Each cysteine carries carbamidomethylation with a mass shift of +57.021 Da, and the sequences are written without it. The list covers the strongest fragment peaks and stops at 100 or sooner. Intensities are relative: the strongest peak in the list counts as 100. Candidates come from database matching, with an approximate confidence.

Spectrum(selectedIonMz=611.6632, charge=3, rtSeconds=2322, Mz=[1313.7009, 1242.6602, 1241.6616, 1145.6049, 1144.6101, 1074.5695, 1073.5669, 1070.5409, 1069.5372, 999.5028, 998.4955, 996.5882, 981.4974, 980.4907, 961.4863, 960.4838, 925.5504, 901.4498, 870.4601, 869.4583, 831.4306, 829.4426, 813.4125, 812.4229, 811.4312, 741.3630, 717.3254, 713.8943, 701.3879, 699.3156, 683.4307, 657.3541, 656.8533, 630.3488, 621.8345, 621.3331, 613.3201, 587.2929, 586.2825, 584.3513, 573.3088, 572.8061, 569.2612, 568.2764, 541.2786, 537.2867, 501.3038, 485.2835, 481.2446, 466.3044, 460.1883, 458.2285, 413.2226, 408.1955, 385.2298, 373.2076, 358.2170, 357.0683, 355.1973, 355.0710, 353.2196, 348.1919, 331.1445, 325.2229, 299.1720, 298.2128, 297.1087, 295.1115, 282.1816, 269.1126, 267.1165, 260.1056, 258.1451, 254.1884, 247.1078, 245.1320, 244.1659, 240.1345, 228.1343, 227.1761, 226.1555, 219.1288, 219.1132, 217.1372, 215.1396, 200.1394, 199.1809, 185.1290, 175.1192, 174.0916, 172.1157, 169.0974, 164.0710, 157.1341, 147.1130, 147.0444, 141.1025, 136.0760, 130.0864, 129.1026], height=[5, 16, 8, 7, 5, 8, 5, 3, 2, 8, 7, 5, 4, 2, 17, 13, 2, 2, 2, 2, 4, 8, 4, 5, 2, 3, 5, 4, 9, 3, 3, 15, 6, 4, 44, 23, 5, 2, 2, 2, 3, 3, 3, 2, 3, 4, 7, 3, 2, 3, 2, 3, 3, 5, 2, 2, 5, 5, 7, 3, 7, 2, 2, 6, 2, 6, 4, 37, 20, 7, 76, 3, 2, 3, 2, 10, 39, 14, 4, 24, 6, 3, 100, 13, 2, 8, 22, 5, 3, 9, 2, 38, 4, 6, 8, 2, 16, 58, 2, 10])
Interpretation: YMILAPAIMQAEKEPK
How sure: very high, 99%
Modifications: none
Matched intensity: 47%
Bonds covered: 14 of 15
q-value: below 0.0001
Neutral mass: 1831.968 Da
Residues the ladder does not order: Y1-M2
Peak annotations: y1-H2O+ (129.1026) | y1-NH3+ (130.0864) | immonium Y (136.0760) | y1+ (147.1130) | y2-H2O+ (226.1555) | internal APA (240.1345) | y2+ (244.1659) | a2+ (267.1165) | internal LAP (282.1816) | b2+ (295.1115) | internal ILA (298.2128) | internal MQA (331.1445) | internal LAPA (353.2196) | y3-H2O+ (355.1973) | internal MIL (358.2170) | y3+ (373.2076) | b3+ (408.1955) | internal PAIM (413.2226) | internal AEKE (458.2285) | internal MQAE (460.1883) | y4+ (501.3038) | y9++ (537.2867) | internal PAIMQ (541.2786) | y10++ (572.8061) | y10++ 13C (573.3088) | y5-NH3+ (613.3201) | y11++ (621.3331) | y5+ (630.3488) | y12++ (656.8533) | y6+ (701.3879) | y7-H2O+ (811.4312) | y7-NH3+ (812.4229) | y7+ (829.4426) | y8+ (960.4838) | y9+ (1073.5669) | y10+ (1144.6101) | y10+ 13C (1145.6049) | y11+ (1241.6616)

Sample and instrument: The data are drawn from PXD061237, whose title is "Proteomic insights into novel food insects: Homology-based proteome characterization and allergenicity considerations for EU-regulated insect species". Conditions of this sample: material: dried whole insect powder. The proteins underwent trypsin digestion. MS used: Q Exactive HF.